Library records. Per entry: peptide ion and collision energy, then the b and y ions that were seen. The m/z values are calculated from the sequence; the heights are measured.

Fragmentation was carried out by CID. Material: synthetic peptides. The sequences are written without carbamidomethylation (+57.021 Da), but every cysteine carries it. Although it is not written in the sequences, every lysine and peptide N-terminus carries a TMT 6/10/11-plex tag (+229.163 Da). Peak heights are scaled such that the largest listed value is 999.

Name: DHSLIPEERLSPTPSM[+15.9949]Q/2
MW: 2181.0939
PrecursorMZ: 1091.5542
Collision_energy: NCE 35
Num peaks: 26
345.1971 156 b(1)
478.1966 62 y(4)
482.2561 94 b(2)
569.2881 156 b(3)
653.8513 94 b(9)^2
676.2971 62 y(6)
682.3721 531 b(4)
795.4562 999 b(5)
852.9595 94 b(13)^2
892.5090 31 b(6)
919.4593 62 y(16)^2
945.0020 62 b(15)^2
1018.5197 219 b(16)^2
1021.5516 219 b(7)
1032.5143 125 y(9)
1150.5941 62 b(8)
1161.5569 156 y(10)
1306.6953 94 b(9)
1387.6522 968 y(12)
1419.7793 62 b(10)
1500.7363 125 y(13)
1506.8114 62 b(11)
1613.8203 62 y(14)
1700.8524 62 y(15)
1704.9119 62 b(13)
1837.9113 125 y(16)

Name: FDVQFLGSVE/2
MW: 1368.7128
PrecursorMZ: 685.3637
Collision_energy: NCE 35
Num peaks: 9
247.1288 166 y(2)
391.1823 333 y(4)
504.2664 333 y(5)
651.3348 333 y(6)
719.3926 333 b(4)
866.4610 666 b(5)
979.5450 999 b(6)
1036.5665 166 b(7)
1123.5985 666 b(8)

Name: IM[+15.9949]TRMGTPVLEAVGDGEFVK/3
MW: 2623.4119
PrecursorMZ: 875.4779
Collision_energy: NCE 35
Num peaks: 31
343.2543 529 b(1)
376.2757 646 y(1)
475.3441 176 y(2)
518.7777 59 b(7)^2
575.8189 59 y(9)^2
616.8383 118 b(9)^2
622.4125 411 y(3)
673.3803 176 b(10)^2
696.8823 59 y(11)^2
737.9016 705 b(11)^2
746.4164 59 y(12)^2
751.4551 176 y(4)
773.4202 764 b(12)^2
794.9428 118 y(13)^2
808.4766 999 y(5)
822.9543 764 b(13)^2
845.4667 294 y(14)^2
851.4651 294 b(14)^2
908.9786 705 b(15)^2
923.5035 235 y(6)
937.4893 118 b(16)^2
980.5250 823 y(7)
1002.0106 176 b(17)^2
1017.5482 59 y(17)^2
1036.5481 118 b(7)
1075.5448 235 b(18)^2
1079.5934 235 y(8)
1125.0790 353 b(19)^2
1141.5897 176 y(19)^2
1150.6306 176 y(9)
1279.6731 59 y(10)

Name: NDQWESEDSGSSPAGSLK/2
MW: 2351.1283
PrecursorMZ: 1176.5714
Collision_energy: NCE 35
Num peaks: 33
344.2131 20 b(1)
376.2757 100 y(1)
459.2401 310 b(2)
489.3598 60 y(2)
516.7980 20 y(9)^2
576.3918 70 y(3)
587.2986 140 b(3)
633.4133 160 y(4)
704.4504 30 y(5)
773.3780 150 b(4)
801.5032 490 y(6)
888.5352 180 y(7)
902.4205 330 b(5)
975.5672 80 y(8)
989.4526 100 b(6)
1032.5887 150 y(9)
1118.4952 210 b(7)
1119.6207 999 y(10)
1233.5221 809 b(8)
1234.6477 509 y(11)
1320.5542 90 b(9)
1363.6903 60 y(12)
1377.5756 60 b(10)
1450.7223 280 y(13)
1464.6077 90 b(11)
1551.6396 140 b(12)
1579.7649 110 y(14)
1719.7296 70 b(14)
1765.8442 70 y(15)
1776.7510 30 b(15)
1863.7831 30 b(16)
1893.9027 80 y(16)
1976.8671 50 b(17)

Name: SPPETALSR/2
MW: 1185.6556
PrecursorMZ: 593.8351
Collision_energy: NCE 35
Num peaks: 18
175.1190 40 y(1)
262.1510 10 y(2)
274.1635 10 y(5)^2
317.2022 430 b(1)
375.2350 20 y(3)
387.2112 40 y(7)^2
414.2550 10 b(2)
435.7376 220 y(8)^2
446.2722 20 y(4)
547.3198 350 y(5)
640.3503 250 b(4)
676.3624 30 y(6)
741.3980 60 b(5)
773.4152 130 y(7)
812.4351 190 b(6)
870.4680 999 y(8)
925.5192 130 b(7)
1012.5513 110 b(8)

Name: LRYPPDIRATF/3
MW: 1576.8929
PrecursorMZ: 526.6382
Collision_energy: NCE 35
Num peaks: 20
166.0863 10 y(1)
250.1813 170 b(2)^2
267.1339 10 y(2)
331.7130 60 b(3)^2
343.2543 30 b(1)
380.2394 20 b(4)^2
410.2216 10 y(7)^2
428.7657 30 b(5)^2
458.7480 80 y(8)^2
486.2792 999 b(6)^2
494.2722 10 y(4)
499.3554 30 b(2)
542.8213 20 b(7)^2
607.3562 410 y(5)
618.3302 10 y(10)^2
706.9142 10 b(10)^2
722.3832 20 y(6)
819.4359 70 y(7)
916.4887 60 y(8)
1079.5520 10 y(9)

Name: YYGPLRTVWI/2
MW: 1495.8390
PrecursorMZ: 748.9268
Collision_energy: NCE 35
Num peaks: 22
318.1812 50 y(2)
393.2336 240 b(1)
394.2449 40 y(6)^2
471.2820 140 y(8)^2
490.2818 230 b(6)^2
518.2973 70 y(4)
540.8056 140 b(7)^2
556.2969 170 b(2)
590.3398 410 b(8)^2
613.3184 230 b(3)
674.3984 80 y(5)
683.3795 999 b(9)^2
710.3711 10 b(4)
787.4825 10 y(6)
823.4551 110 b(5)
884.5353 110 y(7)
941.5567 280 y(8)
979.5563 20 b(6)
1080.6040 10 b(7)
1104.6200 360 y(9)
1179.6724 100 b(8)
1365.7517 10 b(9)